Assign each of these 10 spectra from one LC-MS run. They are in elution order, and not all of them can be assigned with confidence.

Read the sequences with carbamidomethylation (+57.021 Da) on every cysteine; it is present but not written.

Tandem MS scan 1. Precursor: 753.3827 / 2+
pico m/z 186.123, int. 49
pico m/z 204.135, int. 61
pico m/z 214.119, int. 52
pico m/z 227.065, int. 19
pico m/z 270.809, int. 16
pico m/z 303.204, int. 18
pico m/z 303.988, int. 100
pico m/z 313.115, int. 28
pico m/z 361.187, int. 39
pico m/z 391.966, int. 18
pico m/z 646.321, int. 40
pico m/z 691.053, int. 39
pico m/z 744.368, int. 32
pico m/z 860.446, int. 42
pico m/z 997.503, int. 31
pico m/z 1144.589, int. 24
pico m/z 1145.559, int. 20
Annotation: 204.14 = y2, 303.20 = y3, 860.45 = y9, 997.50 = y10, 1144.59 = y11, 646.32 = y12^2, 214.12 = b2, 361.19 = b3, 186.12 = a2, 744.37 = prec-17^2
Candidate: NVFFHTDAAQAVGK at M+1 (strong, 90%)
Share of listed intensity explained: 62%
Protein: Cysteine desulfurase (nfs1, Q1LYQ9)

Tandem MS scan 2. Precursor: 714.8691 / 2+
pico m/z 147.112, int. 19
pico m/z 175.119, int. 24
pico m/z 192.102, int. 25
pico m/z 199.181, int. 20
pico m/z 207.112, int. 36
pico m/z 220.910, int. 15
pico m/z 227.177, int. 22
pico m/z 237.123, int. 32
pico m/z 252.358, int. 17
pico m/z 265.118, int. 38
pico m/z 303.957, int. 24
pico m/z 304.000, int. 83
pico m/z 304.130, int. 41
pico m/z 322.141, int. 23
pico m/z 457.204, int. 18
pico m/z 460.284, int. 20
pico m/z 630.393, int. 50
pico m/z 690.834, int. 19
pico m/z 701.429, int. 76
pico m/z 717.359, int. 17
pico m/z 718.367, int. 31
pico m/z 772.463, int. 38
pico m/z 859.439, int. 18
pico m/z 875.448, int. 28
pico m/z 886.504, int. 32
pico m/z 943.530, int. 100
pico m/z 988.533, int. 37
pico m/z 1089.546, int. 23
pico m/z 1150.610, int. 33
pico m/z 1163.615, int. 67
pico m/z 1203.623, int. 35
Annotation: 175.12 = y1, 460.28 = y4, 630.39 = y6, 701.43 = y7, 772.46 = y8, 886.50 = y9, 943.53 = y10, 1163.62 = y12, 265.12 = b2, 322.14 = b3, 304.13 = b3-18, 237.12 = a2, 199.18 = int LL-28, 227.18 = int LL
Candidate: YTGYGNAAGLLATR at M+1 (very strong, 99%)
Share of listed intensity explained: 55%
Protein: Synembryn (si:dkey-94f20.4, A0A8M9PWP6)

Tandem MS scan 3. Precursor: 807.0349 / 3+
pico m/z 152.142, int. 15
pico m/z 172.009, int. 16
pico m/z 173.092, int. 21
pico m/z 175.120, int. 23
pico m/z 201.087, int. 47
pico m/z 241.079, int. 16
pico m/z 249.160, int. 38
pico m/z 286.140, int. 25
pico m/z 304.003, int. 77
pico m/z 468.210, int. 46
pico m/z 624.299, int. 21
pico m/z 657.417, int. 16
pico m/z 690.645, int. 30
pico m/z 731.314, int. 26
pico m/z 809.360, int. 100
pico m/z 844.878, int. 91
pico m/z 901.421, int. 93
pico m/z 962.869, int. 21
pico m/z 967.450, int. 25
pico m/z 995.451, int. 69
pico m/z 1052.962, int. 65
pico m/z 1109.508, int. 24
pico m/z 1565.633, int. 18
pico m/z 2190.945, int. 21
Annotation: 175.12 = y1, 731.31 = y14^2, 809.36 = y16^2, 844.88 = y17^2, 901.42 = y18^2, 995.45 = y20^2, 1052.96 = y21^2, 1109.51 = y22^2, 201.09 = b2, 468.21 = b5-18, 173.09 = a2, 286.14 = int LDG
Candidate: EALDGMLAGVEEGGGGGEEEEARR at M+1 (strong, 90%)
Share of listed intensity explained: 67%
Protein: Solute carrier family 8 member 4a isoform X1 (slc8a4a, A0A8M3B4U8)

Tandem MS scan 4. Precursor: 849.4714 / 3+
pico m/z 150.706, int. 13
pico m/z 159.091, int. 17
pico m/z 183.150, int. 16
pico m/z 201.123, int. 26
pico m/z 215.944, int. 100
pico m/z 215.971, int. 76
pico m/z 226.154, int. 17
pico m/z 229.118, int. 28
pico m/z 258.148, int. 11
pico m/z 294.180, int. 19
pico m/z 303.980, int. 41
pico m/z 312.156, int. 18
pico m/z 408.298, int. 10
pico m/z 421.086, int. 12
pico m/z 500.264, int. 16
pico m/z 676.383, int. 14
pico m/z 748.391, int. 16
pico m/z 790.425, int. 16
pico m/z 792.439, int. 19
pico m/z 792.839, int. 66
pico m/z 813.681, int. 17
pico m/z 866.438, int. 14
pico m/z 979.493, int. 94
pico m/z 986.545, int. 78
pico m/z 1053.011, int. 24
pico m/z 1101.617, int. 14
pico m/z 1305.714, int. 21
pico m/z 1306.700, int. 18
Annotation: 676.38 = y6, 790.43 = y7, 986.55 = y9, 1305.71 = y12, 229.12 = b2, 500.26 = b5, 312.16 = b3-18, 201.12 = a2
Candidate: VETGLLKPGM(ox)VVTFAPVNVTTEVK at M+1 (strong, 90%)
Share of listed intensity explained: 26%
Protein: Elongation factor 1-alpha (eef1a1a, Q6P969)

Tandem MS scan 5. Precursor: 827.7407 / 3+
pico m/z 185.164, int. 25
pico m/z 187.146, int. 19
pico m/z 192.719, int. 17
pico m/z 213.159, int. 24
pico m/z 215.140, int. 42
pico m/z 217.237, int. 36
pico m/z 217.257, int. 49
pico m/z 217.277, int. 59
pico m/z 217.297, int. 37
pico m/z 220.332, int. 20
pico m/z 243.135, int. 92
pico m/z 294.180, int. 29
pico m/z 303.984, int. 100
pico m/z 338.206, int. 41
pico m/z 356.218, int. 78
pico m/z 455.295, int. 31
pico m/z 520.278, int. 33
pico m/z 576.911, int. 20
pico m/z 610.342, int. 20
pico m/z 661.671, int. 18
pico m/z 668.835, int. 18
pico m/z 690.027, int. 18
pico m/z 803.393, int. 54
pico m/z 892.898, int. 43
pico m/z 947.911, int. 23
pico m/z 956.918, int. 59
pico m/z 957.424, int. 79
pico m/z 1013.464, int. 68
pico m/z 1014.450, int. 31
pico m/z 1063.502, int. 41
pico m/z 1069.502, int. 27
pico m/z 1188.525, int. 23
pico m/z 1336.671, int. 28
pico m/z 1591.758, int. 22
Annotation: 294.18 = y2, 520.28 = y4, 803.39 = y7, 1069.50 = y9, 1336.67 = y12, 668.84 = y12^2, 956.92 = y17^2, 1013.46 = y18^2, 243.14 = b2, 356.22 = b3, 455.30 = b4, 947.91 = y17-18^2, 338.21 = b3-18, 215.14 = a2, 185.16 = int LV-28, 213.16 = int LV, 957.42 = y17^2 M+1
Candidate: ELLVLEMSDNPGIHEPGEPEFK at M+1 (strong, 90%)
Share of listed intensity explained: 57%
Protein: Carboxypeptidase E (cpe, Q6NSM5)

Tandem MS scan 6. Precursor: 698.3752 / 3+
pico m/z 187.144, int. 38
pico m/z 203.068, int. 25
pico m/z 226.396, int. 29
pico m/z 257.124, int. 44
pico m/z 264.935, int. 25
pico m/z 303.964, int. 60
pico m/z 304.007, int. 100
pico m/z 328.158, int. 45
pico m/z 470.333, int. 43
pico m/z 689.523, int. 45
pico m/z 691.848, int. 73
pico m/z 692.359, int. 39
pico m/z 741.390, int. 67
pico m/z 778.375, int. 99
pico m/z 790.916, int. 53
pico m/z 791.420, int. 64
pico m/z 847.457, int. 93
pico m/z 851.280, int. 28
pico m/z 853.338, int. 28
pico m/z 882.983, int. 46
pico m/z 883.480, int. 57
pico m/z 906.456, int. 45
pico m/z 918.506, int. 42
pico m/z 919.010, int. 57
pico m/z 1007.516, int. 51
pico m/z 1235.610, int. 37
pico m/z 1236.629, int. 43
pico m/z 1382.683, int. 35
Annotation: 778.38 = y6, 906.46 = y7, 1007.52 = y8, 1235.61 = y10, 1382.68 = y11, 691.85 = y11^2, 741.39 = y12^2, 790.92 = y13^2, 847.46 = y14^2, 882.98 = y15^2, 918.51 = y16^2, 257.12 = b3, 328.16 = b4, 692.36 = prec-17^3, 791.42 = y13^2 M+1, 883.48 = y15^2 M+1, 919.01 = y16^2 M+1
Candidate: GAQAAIVVFDITKPETFER at M+1 (very strong, 99%)
Share of listed intensity explained: 67%
Protein: Ras-related protein Rab-5B isoform X1 (rab5b, A0AB32TXV7)

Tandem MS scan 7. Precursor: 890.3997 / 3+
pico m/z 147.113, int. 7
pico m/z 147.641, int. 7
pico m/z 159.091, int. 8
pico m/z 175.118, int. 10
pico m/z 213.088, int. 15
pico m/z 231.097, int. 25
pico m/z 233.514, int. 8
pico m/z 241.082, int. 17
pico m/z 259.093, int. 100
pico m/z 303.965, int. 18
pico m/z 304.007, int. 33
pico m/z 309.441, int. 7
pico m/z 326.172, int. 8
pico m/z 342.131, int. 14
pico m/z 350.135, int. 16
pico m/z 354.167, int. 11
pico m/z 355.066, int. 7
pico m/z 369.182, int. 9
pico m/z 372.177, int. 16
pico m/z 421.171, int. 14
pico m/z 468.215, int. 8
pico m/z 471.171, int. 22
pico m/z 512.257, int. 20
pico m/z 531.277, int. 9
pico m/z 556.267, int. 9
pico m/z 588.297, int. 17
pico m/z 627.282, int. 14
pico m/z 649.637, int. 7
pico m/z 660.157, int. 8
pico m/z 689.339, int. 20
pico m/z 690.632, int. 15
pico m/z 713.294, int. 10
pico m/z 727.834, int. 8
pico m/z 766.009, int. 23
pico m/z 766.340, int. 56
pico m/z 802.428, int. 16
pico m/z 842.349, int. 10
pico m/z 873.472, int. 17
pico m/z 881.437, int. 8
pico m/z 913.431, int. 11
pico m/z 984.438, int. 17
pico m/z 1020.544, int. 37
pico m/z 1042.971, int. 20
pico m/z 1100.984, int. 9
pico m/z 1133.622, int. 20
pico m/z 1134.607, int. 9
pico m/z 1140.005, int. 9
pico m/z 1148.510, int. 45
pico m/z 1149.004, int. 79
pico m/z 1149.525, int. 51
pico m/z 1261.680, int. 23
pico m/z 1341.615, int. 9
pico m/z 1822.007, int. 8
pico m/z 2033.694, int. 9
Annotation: 175.12 = y1, 512.26 = y4, 627.28 = y5, 984.44 = y8, 1341.62 = y11, 727.83 = y12^2, 913.43 = y15^2, 1148.51 = y19^2, 766.01 = y19^3, 259.09 = b2, 372.18 = b3, 713.29 = b6, 842.35 = b7, 1140.01 = y19-17^2, 241.08 = b2-18, 354.17 = b3-18, 231.10 = a2, 326.17 = int IPD, 342.13 = int PDE, 471.17 = int PDEE, 766.34 = y19^3 M+1, 1149.00 = y19^2 M+1
Candidate: EEIPDEELEELEDLDEIDHAER at M+2 (strong, 90%)
Share of listed intensity explained: 53%
Protein: Plasma membrane calcium-transporting ATPase 1 isoform X1 (atp2b1a, A0AC58J5Q6)

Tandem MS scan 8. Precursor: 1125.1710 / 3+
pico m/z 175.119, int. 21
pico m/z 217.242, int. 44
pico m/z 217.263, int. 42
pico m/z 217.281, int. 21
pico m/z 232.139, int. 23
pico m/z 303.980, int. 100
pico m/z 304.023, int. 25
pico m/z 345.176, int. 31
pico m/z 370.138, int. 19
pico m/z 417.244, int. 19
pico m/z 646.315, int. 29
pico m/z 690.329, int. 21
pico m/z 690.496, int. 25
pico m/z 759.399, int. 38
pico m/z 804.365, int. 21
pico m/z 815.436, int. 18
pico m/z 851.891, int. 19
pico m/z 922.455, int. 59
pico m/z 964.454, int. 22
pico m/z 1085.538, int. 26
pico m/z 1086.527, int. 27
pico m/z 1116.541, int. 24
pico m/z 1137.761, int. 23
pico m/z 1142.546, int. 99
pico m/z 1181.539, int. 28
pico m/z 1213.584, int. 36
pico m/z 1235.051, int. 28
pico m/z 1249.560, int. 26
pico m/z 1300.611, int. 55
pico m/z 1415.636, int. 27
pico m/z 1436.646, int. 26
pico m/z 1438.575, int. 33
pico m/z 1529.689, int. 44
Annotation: 175.12 = y1, 417.24 = y3, 646.32 = y5, 759.40 = y6, 922.46 = y7, 1085.54 = y8, 1142.55 = y9, 1213.58 = y10, 1300.61 = y11, 1415.64 = y12, 1529.69 = y13
Candidate: DSGIQACFDRASEYQLNDSAGYYLNDLER at M+3 (strong, 85%)
Share of listed intensity explained: 41%
Protein: Guanine nucleotide-binding protein (G protein), alpha transducing activity polypeptide 1 (gnat1, Q90WX6)

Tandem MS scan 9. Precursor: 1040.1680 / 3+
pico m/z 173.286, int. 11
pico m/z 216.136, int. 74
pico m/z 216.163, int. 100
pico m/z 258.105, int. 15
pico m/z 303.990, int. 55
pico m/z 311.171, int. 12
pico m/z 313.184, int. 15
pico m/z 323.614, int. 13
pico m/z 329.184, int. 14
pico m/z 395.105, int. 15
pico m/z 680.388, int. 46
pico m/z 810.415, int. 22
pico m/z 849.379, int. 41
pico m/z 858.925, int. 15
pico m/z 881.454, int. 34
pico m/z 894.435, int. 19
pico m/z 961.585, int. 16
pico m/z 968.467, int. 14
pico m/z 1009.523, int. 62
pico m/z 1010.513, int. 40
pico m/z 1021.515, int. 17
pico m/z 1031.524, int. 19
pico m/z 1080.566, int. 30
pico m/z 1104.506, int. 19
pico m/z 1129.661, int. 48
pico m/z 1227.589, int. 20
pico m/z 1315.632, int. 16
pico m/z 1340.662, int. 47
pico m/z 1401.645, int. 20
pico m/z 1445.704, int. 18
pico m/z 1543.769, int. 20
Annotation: 810.42 = y6, 881.45 = y7, 1009.52 = y9, 1080.57 = y10, 1227.59 = y11, 1401.65 = y13, 1104.51 = b10, 1543.77 = b15
Candidate: ESQFGYVHGVSGPVVTASSM(ox)AGAAMYELVR at M+2 (strong, 90%)
Share of listed intensity explained: 25%
Protein: H(+)-transporting two-sector ATPase (atp6v1aa, Q7SY46)

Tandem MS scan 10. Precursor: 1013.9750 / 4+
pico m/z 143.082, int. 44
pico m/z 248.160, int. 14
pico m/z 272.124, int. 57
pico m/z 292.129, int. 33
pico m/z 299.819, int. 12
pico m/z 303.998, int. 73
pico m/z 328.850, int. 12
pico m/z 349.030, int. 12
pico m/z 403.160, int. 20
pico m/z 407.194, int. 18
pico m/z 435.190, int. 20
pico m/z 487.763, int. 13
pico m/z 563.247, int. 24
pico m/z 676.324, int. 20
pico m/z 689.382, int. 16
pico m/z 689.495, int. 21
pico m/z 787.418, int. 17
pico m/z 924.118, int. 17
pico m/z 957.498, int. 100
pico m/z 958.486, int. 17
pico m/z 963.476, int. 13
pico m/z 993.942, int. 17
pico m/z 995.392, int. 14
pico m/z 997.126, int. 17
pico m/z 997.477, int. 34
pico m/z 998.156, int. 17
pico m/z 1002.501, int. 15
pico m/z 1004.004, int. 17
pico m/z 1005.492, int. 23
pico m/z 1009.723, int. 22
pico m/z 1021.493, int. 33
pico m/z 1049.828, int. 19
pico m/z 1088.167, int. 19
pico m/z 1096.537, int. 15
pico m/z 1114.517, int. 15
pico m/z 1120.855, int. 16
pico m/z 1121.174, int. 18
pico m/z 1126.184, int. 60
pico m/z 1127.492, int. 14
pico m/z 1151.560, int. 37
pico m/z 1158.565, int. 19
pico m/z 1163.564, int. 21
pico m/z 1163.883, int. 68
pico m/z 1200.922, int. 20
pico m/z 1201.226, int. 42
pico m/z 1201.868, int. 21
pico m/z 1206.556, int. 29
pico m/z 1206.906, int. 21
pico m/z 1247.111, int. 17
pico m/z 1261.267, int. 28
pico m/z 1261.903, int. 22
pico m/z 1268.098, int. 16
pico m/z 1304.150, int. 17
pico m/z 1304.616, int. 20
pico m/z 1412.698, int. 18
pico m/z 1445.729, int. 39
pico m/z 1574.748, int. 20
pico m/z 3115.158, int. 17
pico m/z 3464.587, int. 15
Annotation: 957.50 = y8, 1445.73 = y12, 787.42 = y13^2, 1247.11 = y20^2, 997.13 = y24^3, 1049.83 = y26^3, 1088.17 = y27^3, 1126.18 = y28^3, 1163.88 = y29^3, 1206.56 = y30^3, 143.08 = b2, 272.12 = b3, 435.19 = b4, 563.25 = b5, 676.32 = b6, 407.19 = a4, 292.13 = int AGY
Candidate: AAEYQLNDSAGYYLN(deam)EMDRICKPDYLPTEQDVLR at M+1 (moderate, 70%); or AAEYQLN(deam)DSAGYYLNEMDRICKPDYLPTEQDVLR at M+1 (very weak, 15%)
Protein: Guanine nucleotide-binding protein G(T) subunit alpha-2 isoform X1 (gnat2, A0AC58G638)

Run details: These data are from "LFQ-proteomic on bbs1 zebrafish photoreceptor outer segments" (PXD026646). The specimen is from Danio rerio. Experimental condition: material: photoreceptor outer segments (retina); genotype: bbs1 knockout; time: adult, 5 months; extract: sucrose gradient enriched outer segments. Peptides were generated by digestion with trypsin. The instrument in this experiment was Q Exactive HF; ions were fragmented by HCD.